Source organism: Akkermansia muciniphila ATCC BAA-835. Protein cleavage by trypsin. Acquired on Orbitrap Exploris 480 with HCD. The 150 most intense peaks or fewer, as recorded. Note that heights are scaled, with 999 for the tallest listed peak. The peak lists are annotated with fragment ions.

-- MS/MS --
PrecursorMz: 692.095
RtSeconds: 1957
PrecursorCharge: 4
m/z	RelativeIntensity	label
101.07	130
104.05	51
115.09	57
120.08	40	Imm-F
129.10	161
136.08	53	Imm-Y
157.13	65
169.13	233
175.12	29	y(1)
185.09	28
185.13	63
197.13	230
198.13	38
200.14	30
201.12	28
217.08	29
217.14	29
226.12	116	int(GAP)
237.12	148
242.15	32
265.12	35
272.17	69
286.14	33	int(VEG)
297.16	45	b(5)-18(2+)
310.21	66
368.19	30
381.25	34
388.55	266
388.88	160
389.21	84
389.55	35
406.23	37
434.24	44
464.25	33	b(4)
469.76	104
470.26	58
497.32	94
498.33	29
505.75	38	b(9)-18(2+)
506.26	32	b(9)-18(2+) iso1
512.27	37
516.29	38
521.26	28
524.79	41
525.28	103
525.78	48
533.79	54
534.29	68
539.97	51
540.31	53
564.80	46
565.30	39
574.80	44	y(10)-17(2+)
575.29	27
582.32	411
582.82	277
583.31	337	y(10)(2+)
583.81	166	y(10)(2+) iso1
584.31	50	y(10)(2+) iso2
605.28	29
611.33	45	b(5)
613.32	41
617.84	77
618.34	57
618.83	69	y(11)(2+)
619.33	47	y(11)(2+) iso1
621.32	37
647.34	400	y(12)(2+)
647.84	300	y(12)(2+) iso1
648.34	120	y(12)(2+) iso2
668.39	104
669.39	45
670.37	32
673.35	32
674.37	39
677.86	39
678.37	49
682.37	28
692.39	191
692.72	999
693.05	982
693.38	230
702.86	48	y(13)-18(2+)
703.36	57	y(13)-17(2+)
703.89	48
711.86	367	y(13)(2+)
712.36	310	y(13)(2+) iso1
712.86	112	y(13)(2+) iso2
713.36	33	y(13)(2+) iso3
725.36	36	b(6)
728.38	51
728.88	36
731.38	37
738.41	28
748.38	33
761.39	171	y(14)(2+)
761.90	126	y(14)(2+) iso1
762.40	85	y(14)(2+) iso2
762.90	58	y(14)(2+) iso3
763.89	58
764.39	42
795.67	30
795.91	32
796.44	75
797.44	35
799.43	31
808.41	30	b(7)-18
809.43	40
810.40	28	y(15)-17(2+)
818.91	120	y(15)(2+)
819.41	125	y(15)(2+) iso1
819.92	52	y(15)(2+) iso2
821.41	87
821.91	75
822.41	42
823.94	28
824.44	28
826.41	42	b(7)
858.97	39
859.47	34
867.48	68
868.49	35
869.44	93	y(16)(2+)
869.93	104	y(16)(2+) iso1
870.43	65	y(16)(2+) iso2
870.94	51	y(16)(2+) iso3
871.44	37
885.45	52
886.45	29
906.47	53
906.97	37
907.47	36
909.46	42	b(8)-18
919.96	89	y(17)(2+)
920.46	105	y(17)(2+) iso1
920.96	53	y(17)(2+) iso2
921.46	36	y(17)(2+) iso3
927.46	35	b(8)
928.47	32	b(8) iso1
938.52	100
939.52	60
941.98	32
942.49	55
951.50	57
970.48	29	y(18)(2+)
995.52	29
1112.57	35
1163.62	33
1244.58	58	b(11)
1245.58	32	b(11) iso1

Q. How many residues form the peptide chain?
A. The peptide is 25 residues long.

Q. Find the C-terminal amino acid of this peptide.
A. Arginine, written R.

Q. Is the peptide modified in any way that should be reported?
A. No.

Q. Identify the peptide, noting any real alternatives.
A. KTAYFNTTTTDVEGAPGLFFESRGR [99%]
Likely also present: TYAKKGQEVVDKNIAAVDATLENLHQVDTTGK, 5+, precursor 692.17. Ions: b(2) 265.12, y(4) 406.23, y(5) 521.26, y(7) 748.38, y(8) 885.45, b(8) 906.47